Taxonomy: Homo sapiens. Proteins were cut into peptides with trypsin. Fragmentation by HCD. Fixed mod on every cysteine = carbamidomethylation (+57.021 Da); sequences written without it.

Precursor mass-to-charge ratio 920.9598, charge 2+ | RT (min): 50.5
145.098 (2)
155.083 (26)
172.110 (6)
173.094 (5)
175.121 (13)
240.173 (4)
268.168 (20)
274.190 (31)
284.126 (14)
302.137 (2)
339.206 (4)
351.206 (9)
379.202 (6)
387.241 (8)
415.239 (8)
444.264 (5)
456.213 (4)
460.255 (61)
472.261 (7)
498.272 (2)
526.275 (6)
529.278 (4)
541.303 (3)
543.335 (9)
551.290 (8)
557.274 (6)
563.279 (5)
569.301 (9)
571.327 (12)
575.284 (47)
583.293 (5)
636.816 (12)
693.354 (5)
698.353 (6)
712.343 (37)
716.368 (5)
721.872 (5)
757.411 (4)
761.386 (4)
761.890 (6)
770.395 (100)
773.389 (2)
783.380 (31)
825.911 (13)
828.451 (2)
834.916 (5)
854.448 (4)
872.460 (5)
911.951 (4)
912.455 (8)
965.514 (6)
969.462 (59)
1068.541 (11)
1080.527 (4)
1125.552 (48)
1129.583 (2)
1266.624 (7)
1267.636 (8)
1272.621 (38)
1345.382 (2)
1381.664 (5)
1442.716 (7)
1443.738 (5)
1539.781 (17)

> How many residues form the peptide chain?
17 amino acid residues.

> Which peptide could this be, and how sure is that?
ATEPGLFGVWAHN(+0.98)GEVR [0.99]

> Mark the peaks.
a2 at 145.10, b2-H2O at 155.08, b2 at 173.09, y1 at 175.12, internal-PGL at 268.17, y2 at 274.19, b3-H2O at 284.13, b3 at 302.14, internal-PGLF at 415.24, b5 at 456.21, y4 at 460.26, internal-PGLFG at 472.26, a6 at 541.30, b6-H2O at 551.29, y5-H2O at 557.27, y10 2+ at 563.28, b6 at 569.30, internal-PGLFGV at 571.33, y5 at 575.28, y11 2+ at 636.82, y12 2+ at 693.35, b7-H2O at 698.35, y6 at 712.34, b7 at 716.37, y13 2+ at 721.87, y14-H2O 2+ at 761.39, y14-H2O 2+ isotope at 761.89, y14 2+ at 770.40, b8 at 773.39, y7 at 783.38, y15-H2O 2+ at 825.91, y15 2+ at 834.92, b9-H2O at 854.45, b9 at 872.46, prec-H2O 2+ at 911.95, prec-NH3 2+ at 912.46, y8 at 969.46, y10 at 1125.55, b11 at 1129.58, y11 at 1272.62, b13 at 1381.66, y13 at 1442.72, y14 at 1539.78

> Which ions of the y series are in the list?
y1, y2, y4, y5, y6, y7, y8, y10, y11, y12, y13, y14 and y15.